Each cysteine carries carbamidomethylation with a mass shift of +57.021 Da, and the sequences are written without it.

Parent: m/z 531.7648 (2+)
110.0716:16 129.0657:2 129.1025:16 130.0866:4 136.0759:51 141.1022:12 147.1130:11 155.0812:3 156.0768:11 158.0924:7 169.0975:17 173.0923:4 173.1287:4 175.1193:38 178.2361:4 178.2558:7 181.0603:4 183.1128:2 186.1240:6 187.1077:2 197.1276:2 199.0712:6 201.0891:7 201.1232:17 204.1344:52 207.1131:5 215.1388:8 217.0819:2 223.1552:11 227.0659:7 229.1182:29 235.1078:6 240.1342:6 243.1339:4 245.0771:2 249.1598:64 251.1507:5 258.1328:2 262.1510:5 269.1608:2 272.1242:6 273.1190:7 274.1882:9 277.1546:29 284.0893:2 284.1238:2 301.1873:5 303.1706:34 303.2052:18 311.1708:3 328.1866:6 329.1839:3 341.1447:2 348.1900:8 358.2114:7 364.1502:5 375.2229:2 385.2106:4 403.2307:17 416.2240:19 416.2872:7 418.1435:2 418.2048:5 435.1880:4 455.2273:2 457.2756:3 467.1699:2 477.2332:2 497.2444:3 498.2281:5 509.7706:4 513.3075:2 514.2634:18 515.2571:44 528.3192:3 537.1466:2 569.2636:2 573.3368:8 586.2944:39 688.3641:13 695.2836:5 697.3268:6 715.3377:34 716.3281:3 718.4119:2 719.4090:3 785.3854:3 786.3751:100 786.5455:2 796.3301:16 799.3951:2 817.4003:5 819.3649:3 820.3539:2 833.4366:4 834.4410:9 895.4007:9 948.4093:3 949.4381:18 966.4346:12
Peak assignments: y1 +R (175.1193) | y4 +DAG (418.2048) | y5 +P (515.2571) | y5^2 (258.1328) | y6 +A (586.2944) | y7 +E (715.3377) | y8 +A (786.3751) | y9 +Y (949.4381) | b2 +LY (277.1546) | b3 +A (348.1900) | b4 +E (477.2332) | y1-NH3 (158.0924) | y5-H2O (497.2444) | y5-NH3 (498.2281) | y6-NH3 (569.2636) | y7-H2O (697.3268) | a2 (249.1598) | internal AG (129.0657) | internal AP-CO (141.1022) | internal AP (169.0975) | internal AE-CO (173.0923) | internal AE (201.0891) | internal YA-CO (207.1131) | internal YA (235.1078) | internal AEA (272.1242) | internal APD (284.1238) | internal PDAG (341.1447) | internal YAE (364.1502) | internal YAEA (435.1880) | Y immonium (136.0759)
Peptide: LYAEAPDAGR (firm, 99%)
Mods: none
Formula: C46H71N13O16
Calculated monoisotopic mass: 1061.5142 Da
Mass error: +0.8 ppm
Explained intensity: 50%
Bonds covered: 7 of 9
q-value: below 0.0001
Probable second peptide in the scan: EDEDGIEVR (2+, m/z 531.24): b2 (245.0771) | y2 (274.1882) | y3 (403.2307) | y5 (573.3368) | y6 (688.3641) | y7 (817.4003)

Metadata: Taxonomy: Moorella thermoacetica ATCC 39073. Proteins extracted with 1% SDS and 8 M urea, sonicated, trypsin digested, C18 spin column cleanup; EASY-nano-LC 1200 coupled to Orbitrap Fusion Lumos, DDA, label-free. Sample details: strain: ATCC 39073. The peptides result from digestion with trypsin. Spectra from Orbitrap Fusion Lumos, fragmentation method HCD.